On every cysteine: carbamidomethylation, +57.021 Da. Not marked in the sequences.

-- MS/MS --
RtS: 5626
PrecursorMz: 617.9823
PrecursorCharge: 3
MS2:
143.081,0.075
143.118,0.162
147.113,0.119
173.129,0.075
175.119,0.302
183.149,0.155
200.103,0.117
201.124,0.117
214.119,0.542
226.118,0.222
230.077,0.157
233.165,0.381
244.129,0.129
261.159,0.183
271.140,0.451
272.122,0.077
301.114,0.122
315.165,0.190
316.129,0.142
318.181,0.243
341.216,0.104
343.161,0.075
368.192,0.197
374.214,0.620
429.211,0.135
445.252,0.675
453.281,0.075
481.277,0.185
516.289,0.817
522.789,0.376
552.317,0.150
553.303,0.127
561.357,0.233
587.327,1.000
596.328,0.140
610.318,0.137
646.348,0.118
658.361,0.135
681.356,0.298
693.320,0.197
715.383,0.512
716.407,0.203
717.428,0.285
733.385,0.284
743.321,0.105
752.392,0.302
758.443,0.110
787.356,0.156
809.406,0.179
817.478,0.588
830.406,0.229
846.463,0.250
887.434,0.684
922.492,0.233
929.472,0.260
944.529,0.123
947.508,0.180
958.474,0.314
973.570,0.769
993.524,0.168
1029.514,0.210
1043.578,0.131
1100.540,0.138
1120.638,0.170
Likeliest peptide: [Carbamyl]-GLGPLAEAAAAGDGAAAAGAAR, probability 99%
Share of listed intensity explained: 52%
Source protein: Striatin (STRN, O43815)
Location: 23-44
Observed mass: 1850.925 Da
Ion assignments:
mz,ion
175.119,y1 +R
374.214,y4 +GAA
445.252,y5 +A
516.289,y6 +A
587.327,y7 +A
658.361,y8 +A
715.383,y9 +G
830.406,y10 +D
887.434,y11 +G
958.474,y12 +A
1029.514,y13 +A
1100.540,y14 +A
214.119,b2 +[Carbamyl]-GL
271.140,b3 +G
368.192,b4 +P
481.277,b5 +L
552.317,b6 +A
681.356,b7 +E
752.392,b8 +A
453.281,a5
143.081,internal-AA
200.103,internal-AAG
230.077,internal-GDG
272.122,internal-AEA
301.114,internal-AGDG
343.161,internal-AEAA

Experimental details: Biological source: Homo sapiens. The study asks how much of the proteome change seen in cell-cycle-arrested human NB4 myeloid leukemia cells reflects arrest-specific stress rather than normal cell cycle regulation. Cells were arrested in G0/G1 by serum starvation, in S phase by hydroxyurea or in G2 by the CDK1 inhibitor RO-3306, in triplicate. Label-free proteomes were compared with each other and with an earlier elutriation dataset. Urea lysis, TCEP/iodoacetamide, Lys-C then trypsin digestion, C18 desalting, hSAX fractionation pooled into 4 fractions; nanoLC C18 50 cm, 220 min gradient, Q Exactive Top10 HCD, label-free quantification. The sample: strain: NB4; material: cells; medium: RPMI-1640; method: label-free nanoLC-MS/MS, Q Exactive, Top10 HCD. Digested with trypsin. Dissociation method: HCD.